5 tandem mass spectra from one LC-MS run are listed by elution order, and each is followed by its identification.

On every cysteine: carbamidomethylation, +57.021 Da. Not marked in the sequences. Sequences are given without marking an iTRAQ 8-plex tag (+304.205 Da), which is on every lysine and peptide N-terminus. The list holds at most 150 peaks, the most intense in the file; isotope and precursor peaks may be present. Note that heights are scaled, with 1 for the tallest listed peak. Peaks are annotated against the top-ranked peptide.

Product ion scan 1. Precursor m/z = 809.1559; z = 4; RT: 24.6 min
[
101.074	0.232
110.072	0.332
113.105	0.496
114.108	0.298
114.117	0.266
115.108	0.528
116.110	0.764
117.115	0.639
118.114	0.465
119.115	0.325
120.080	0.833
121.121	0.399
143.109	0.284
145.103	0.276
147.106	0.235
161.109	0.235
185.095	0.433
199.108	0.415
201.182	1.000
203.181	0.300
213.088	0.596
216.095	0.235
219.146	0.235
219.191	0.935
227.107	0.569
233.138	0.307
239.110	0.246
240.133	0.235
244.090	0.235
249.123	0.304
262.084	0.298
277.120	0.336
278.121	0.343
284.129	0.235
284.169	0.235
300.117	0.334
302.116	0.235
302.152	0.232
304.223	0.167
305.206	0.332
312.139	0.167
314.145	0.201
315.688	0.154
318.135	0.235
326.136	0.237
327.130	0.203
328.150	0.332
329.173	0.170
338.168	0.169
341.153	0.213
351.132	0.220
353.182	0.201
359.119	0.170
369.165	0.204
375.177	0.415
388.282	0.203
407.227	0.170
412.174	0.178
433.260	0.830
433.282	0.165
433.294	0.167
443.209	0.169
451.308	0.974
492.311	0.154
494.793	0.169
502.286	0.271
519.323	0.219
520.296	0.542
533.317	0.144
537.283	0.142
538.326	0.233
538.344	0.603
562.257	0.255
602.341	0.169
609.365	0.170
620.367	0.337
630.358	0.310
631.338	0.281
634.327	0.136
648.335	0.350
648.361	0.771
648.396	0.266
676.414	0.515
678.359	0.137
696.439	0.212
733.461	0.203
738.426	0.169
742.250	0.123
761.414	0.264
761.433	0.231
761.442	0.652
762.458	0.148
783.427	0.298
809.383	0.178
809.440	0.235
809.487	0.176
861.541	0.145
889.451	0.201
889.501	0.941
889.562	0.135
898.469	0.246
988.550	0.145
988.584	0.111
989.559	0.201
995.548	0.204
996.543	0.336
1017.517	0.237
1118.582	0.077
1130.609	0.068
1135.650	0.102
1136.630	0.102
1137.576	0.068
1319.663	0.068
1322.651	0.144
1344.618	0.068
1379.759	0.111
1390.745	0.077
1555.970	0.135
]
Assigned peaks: {"451.308": "y1", "538.344": "y2", "898.469": "y6", "995.548": "y7", "1322.651": "y10", "520.296": "b2", "648.361": "b3", "761.442": "b4", "889.501": "b5", "988.584": "b6", "1135.650": "b7", "502.286": "b2-H2O", "630.358": "b3-H2O", "631.338": "b3-NH3", "492.311": "a2", "620.367": "a3", "113.105": "tag reporter", "114.108": "tag reporter", "114.117": "tag reporter", "115.108": "tag reporter", "116.110": "tag reporter", "117.115": "tag reporter", "118.114": "tag reporter", "119.115": "tag reporter", "121.121": "tag reporter"}
Sequence: QSQIQVFEDGADTTSPETPDSSASK
Reliability: probable
Matched intensity: 31%; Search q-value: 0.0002

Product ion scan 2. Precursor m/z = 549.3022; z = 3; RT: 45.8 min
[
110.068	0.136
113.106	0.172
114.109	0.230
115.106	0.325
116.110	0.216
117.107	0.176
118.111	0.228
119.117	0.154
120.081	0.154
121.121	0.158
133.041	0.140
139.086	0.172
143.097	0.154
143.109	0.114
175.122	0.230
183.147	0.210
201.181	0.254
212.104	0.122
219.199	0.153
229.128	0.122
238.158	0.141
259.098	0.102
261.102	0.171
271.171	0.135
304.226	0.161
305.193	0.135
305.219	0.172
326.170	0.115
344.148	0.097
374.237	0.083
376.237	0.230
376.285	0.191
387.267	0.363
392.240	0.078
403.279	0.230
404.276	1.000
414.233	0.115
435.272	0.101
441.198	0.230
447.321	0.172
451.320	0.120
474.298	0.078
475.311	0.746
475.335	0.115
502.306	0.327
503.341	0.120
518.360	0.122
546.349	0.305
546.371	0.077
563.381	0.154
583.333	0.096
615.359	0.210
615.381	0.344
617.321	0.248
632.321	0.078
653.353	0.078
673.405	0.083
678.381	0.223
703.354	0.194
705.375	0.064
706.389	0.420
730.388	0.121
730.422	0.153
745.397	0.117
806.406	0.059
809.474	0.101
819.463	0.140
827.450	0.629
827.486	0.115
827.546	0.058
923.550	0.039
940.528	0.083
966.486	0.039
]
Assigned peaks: {"175.122": "y1", "387.267": "y3", "502.306": "y4", "617.321": "y5", "730.422": "y6", "827.450": "y7", "414.233": "y7++", "940.528": "y8", "404.276": "b1", "475.311": "b2", "546.349": "b3", "706.389": "b4", "819.463": "b5", "271.171": "y2-NH3", "376.285": "a1", "447.321": "a2", "518.360": "a3", "678.381": "a4", "326.170": "PID internal", "133.041": "immonium C(cam)", "113.106": "tag reporter", "114.109": "tag reporter", "115.106": "tag reporter", "116.110": "tag reporter", "117.107": "tag reporter", "118.111": "tag reporter", "119.117": "tag reporter", "121.121": "tag reporter"}
Sequence: VAACLPIDDVLR
Reliability: secure
Matched intensity: 56%; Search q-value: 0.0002; Taxon: Rattus norvegicus

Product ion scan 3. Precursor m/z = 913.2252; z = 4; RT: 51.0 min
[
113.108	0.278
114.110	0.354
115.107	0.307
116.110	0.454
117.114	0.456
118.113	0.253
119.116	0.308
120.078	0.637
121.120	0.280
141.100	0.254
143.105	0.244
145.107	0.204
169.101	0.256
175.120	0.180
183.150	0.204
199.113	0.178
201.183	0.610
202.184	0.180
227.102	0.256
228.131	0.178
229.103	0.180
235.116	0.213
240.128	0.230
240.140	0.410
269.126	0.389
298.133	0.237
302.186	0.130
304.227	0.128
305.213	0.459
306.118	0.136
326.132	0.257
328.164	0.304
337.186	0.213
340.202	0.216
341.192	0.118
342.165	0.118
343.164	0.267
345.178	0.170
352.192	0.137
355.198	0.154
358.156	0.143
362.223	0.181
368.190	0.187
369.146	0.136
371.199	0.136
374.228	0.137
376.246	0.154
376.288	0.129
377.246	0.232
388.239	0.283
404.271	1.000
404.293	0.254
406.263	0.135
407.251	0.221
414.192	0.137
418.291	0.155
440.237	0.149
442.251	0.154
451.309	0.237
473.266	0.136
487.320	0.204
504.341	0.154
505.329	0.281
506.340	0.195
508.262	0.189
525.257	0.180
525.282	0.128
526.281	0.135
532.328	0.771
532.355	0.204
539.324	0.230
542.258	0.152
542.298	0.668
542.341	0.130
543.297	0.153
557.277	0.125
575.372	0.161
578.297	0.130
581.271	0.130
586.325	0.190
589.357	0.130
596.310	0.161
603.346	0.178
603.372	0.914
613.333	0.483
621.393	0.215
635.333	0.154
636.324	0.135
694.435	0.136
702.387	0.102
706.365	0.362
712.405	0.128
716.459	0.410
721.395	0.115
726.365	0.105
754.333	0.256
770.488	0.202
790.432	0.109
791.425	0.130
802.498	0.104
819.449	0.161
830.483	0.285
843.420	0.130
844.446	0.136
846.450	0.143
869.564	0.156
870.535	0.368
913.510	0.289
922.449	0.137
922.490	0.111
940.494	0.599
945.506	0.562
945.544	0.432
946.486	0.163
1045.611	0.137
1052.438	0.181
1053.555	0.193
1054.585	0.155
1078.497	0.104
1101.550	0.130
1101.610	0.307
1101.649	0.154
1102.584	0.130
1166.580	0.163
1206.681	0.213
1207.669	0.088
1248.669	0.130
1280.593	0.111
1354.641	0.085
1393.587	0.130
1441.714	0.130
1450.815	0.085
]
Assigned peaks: {"175.120": "y1", "542.298": "y5", "613.333": "y6", "712.405": "y7", "940.494": "y9", "1354.641": "y13", "1441.714": "y14", "404.271": "b1", "532.328": "b2", "603.372": "b3", "716.459": "b4", "830.483": "b5", "945.544": "b6", "1101.610": "b8", "1248.669": "b9", "371.199": "y3-NH3", "525.282": "y5-NH3", "596.310": "y6-NH3", "1280.593": "y12-NH3", "376.288": "a1", "504.341": "a2", "575.372": "a3", "802.498": "a5", "113.108": "tag reporter", "114.110": "tag reporter", "115.107": "tag reporter", "116.110": "tag reporter", "117.114": "tag reporter", "118.113": "tag reporter", "119.116": "tag reporter", "121.120": "tag reporter", "543.297": "y5 13C"}
Sequence: VQALNDVGFAPEPAAVMGHSGEDLPMVAPGNVR
Reliability: probable
Matched intensity: 35%; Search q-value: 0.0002

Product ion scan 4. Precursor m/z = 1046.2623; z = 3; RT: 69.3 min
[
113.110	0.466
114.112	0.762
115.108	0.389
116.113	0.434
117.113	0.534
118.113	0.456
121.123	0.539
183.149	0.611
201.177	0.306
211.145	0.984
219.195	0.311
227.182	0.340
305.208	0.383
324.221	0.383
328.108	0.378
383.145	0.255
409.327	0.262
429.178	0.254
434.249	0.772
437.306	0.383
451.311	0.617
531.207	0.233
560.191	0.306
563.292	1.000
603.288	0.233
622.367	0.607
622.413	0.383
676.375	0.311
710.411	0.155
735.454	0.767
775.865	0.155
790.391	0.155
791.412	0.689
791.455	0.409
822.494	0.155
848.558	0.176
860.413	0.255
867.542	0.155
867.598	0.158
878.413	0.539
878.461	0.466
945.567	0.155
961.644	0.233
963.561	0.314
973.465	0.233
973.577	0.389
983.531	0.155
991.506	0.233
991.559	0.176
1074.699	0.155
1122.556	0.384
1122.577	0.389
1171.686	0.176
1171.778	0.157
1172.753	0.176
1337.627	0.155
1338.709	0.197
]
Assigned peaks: {"451.311": "y1", "622.367": "y3", "735.454": "y4", "848.558": "y5", "961.644": "y6", "1074.699": "y7", "1171.778": "y8", "434.249": "b1", "563.292": "b2", "676.375": "b3", "791.412": "b4", "991.506": "b6", "1122.556": "b7", "860.413": "b5-H2O", "437.306": "PILI internal", "305.208": "cleaved tag", "113.110": "tag reporter", "114.112": "tag reporter", "115.108": "tag reporter", "116.113": "tag reporter", "117.113": "tag reporter", "118.113": "tag reporter", "121.123": "tag reporter"}
Sequence: EELDSLMTDETIANVPILILGNK
Reliability: secure
Matched intensity: 51%; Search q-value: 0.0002; Taxon: Rattus norvegicus

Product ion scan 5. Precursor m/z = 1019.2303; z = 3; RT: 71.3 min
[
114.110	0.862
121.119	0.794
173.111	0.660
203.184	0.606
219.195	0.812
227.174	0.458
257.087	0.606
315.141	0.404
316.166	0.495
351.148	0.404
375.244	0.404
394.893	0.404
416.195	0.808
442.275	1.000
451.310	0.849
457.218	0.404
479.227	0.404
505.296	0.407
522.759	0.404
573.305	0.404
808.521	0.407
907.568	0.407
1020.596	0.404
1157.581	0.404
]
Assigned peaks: {"451.310": "y1", "442.275": "b1", "573.305": "b2", "416.195": "b4++", "522.759": "b6++", "1157.581": "b7", "114.110": "tag reporter", "121.119": "tag reporter"}
Sequence: HMEEVNLTDFPAFSIIVDELK
Reliability: probable
Matched intensity: 42%; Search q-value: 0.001; Taxon: Rattus norvegicus

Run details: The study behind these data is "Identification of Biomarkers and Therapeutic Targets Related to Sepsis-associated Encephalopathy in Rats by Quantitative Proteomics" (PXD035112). Sampled organism(s): Rattus norvegicus. The sample: strain: Sprague-Dawley; material: whole brain tissue; time: 24 h after surgery; mixed groups: cecal ligation and puncture sepsis and sham surgery. Proteolytic enzyme: trypsin. MS used: TripleTOF 5600.